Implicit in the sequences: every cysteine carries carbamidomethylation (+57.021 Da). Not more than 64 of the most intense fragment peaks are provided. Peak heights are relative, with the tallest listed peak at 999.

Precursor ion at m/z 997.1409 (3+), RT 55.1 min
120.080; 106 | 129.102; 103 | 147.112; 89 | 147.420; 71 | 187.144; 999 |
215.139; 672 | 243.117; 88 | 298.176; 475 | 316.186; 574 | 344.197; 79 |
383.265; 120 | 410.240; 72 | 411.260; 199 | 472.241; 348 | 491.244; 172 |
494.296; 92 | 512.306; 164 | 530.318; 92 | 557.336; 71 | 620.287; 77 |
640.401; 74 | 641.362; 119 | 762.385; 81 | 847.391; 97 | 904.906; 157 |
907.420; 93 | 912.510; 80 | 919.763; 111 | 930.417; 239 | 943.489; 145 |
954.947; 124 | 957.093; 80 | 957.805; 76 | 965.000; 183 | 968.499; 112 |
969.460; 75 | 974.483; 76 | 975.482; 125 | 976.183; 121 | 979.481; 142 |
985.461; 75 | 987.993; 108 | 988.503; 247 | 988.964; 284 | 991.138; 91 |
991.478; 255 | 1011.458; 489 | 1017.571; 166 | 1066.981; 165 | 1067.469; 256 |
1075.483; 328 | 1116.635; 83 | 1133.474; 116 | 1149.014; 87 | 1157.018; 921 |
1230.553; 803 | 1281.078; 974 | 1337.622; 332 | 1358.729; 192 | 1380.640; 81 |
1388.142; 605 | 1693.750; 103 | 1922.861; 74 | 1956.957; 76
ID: TLTLTFYQNVDYERISDYFETQDK - confident
Calculated mass: 2988.4029 Da
Bond coverage: 13 of 23
Residues the ladder does not order: T1-L2, N9-V10, Y12-D17, Y18-F19, T21-D23
Peak annotations:
120.080 → Imm-F
129.102 → y1-H2O
147.112 → y1
187.144 → a2
215.139 → b2
298.176 → b3-H2O
316.186 → b3
411.260 → b4-H2O
491.244 → y4
512.306 → b5-H2O
530.318 → b5
620.287 → y5
847.391 → y13^2+
904.906 → y14^2+
930.417 → y7
968.499 → b8
991.138 → prec-H2O^3+
991.478 → prec-H2O^3+ isotope
1011.458 → y16^2+
1066.981 → y17-NH3^2+
1075.483 → y17^2+
1157.018 → y18^2+
1230.553 → y19^2+
1281.078 → y20^2+
1337.622 → y21^2+
1388.142 → y22^2+
1693.750 → y13

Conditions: The sample: run type: standard. Fragmentation was carried out by HCD. Material: synthetic peptides.